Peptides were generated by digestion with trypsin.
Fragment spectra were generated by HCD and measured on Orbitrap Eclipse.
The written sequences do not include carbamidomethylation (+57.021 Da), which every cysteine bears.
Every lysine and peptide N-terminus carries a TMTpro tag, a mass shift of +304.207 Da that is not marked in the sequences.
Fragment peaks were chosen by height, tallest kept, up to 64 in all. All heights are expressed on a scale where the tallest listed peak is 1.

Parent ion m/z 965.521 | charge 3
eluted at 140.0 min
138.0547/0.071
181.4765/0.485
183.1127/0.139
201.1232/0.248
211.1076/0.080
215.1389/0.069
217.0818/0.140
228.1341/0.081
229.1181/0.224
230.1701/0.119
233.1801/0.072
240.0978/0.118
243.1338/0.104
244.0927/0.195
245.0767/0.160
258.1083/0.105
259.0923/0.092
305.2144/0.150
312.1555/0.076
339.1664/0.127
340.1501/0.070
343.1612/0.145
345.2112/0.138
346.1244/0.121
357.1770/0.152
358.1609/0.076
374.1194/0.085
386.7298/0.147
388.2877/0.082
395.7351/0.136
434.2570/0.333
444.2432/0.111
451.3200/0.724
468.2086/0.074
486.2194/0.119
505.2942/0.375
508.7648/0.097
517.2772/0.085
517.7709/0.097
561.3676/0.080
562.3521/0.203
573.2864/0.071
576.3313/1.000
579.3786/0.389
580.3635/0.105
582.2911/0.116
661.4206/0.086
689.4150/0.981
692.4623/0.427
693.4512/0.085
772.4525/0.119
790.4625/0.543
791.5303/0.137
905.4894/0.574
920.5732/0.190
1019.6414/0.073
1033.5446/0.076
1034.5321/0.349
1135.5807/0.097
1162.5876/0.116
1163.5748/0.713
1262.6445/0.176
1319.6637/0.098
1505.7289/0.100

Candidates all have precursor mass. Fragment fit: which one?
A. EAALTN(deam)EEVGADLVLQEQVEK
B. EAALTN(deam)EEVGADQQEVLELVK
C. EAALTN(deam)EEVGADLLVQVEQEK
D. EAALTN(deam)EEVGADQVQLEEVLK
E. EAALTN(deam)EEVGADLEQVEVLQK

E fits best. Matched b and y ion counts: 13 for A, 12 for B, 13 for C, 12 for D and 17 for E.

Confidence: very strong, 99%
Annotation: 201.1232 int(EV-CO), 211.1076 int(EV-H2O), 215.1389 int(LT), 217.0818 int(TN(deam)), 228.1341 int(QV), 229.1181 int(EV), 240.0978 int(EQ-H2O), 243.1338 int(LE), 244.0927 int(GAD), 245.0767 int(N(deam)E), 258.1083 int(EQ), 259.0923 int(EE), 305.2144 tag ion, 339.1664 int(EQV-H2O), 340.1501 int(EEV-H2O), 343.1612 int(VGAD), 346.1244 int(TN(deam)E), 357.1770 int(EQV), 358.1609 int(EEV), 374.1194 int(N(deam)EE), 434.2570 b1, 451.3200 y1, 486.2194 int(DLEQ), 505.2942 b2, 561.3676 y2-H2O, 562.3521 y2-NH3, 576.3313 b3, 579.3786 y2, 661.4206 a4, 689.4150 b4, 692.4623 y3, 772.4525 b5-H2O, 790.4625 b5, 791.5303 y4, 905.4894 b6, 920.5732 y5, 1019.6414 y6, 1034.5321 b7, 1135.5807 a8, 1163.5748 b8, 1262.6445 b9, 1319.6637 b10, 1505.7289 b12